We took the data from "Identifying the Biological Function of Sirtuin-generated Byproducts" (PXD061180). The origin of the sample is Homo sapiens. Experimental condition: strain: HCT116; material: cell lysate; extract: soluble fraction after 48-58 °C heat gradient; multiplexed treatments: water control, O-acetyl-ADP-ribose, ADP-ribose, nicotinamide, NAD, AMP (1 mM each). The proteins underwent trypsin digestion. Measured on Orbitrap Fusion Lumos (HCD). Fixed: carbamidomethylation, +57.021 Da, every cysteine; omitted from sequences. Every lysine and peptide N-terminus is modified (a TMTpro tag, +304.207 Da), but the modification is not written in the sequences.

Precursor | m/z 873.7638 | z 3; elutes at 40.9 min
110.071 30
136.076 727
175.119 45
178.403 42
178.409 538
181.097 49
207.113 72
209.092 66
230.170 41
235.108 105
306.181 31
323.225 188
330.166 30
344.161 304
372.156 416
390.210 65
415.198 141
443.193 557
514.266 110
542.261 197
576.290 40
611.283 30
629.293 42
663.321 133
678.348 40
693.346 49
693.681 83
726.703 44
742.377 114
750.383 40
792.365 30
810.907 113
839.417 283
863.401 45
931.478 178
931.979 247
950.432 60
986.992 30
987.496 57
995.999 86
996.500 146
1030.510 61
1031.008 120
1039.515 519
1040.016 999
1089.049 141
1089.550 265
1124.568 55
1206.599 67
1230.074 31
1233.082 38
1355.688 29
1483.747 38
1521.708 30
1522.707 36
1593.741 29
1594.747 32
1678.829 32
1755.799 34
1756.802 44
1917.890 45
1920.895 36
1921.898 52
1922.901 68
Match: Q[Ammonia-loss]PYAVSELAGHQTSAESWGTGR - 0.20; else QPYAVSELAGHQ[Ammonia-loss]TSAESWGTGR - 0.15
Measured neutral mass: 2618.270 Da
Fragment assignments (top candidate):
110.071 30 imm. H
136.076 727 imm. Y
175.119 45 y1
178.403 42 ?
178.409 538 ?
181.097 49 ?
207.113 72 ?
209.092 66 ?
230.170 41 ?
235.108 105 ?
306.181 31 ?
323.225 188 ?
330.166 30 ?
344.161 304 ?
372.156 416 ?
390.210 65 y4
415.198 141 ?
443.193 557 ?
514.266 110 ?
542.261 197 ?
576.290 40 y5
611.283 30 ?
629.293 42 ?
663.321 133 y6
678.348 40 ?
693.346 49 ?
693.681 83 ?
726.703 44 ?
742.377 114 ?
750.383 40 ?
792.365 30 y7
810.907 113 ?
839.417 283 ?
863.401 45 y8
931.478 178 ?
931.979 247 ?
950.432 60 y9
986.992 30 ?
987.496 57 ?
995.999 86 ?
996.500 146 ?
1030.510 61 ?
1031.008 120 ?
1039.515 519 ?
1040.016 999 ?
1089.049 141 ?
1089.550 265 ?
1124.568 55 ?
1206.599 67 ?
1230.074 31 ?
1233.082 38 ?
1355.688 29 ?
1483.747 38 ?
1521.708 30 ?
1522.707 36 ?
1593.741 29 ?
1594.747 32 ?
1678.829 32 ?
1755.799 34 y17-H2O
1756.802 44 y17-NH3
1917.890 45 ?
1920.895 36 ?
1921.898 52 ?
1922.901 68 ?